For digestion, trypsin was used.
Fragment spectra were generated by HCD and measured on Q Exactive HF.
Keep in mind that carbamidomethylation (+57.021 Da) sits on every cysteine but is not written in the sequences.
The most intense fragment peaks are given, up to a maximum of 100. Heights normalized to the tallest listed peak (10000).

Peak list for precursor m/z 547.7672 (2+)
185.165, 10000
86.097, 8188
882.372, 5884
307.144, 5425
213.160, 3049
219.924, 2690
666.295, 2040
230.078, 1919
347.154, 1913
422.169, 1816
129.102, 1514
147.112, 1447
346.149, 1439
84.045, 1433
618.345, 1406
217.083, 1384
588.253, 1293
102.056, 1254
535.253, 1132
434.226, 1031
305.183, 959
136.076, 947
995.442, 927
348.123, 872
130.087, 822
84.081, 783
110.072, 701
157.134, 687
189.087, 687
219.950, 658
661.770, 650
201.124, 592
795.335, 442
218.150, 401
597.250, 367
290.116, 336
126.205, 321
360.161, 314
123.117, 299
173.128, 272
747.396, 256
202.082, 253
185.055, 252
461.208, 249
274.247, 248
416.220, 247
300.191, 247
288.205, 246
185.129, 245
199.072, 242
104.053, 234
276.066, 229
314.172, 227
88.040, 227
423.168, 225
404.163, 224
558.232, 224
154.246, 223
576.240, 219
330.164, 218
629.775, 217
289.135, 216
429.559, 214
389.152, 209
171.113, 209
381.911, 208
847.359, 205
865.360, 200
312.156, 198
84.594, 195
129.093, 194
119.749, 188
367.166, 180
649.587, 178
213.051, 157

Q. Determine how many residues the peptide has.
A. A total of 9 residues.

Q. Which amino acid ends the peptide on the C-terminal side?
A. K, lysine.

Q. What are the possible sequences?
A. {"VLSEMLDCK": 0.99}

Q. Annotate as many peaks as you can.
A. 147.112 y1 +K, 307.144 y2 +C, 422.169 y3 +D, 535.253 y4 +L, 666.295 y5 +M, 795.335 y6 +E, 882.372 y7 +S, 213.160 b2 +VL, 300.191 b3 +S, 129.102 y1-18, 130.087 y1-17, 289.135 y2-18, 290.116 y2-17, 404.163 y3-18, 185.165 a2, 173.128 internal LS-28, 189.087 internal SE-28, 199.072 internal SE-18, 201.124 internal LS, 217.083 internal SE, 276.066 internal DC, 312.156 internal LSE-18, 330.164 internal LSE, 348.123 internal SEM, 360.161 internal MLD, 461.208 internal LSEM, 84.045 immonium E-18, 84.081 immonium K-17, 86.097 immonium L/I, 88.040 immonium D, 102.056 immonium E, 104.053 immonium M

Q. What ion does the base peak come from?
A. m/z 185.165 is identified as a2, representing the first 2 residues (VL), charge 1+, minus CO.

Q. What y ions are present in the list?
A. y1, y2, y3, y4, y5, y6 and y7.

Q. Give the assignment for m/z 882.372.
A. The signal at m/z 882.372 corresponds to y7, namely the last 7 residues (SEMLDCK), charge 1+.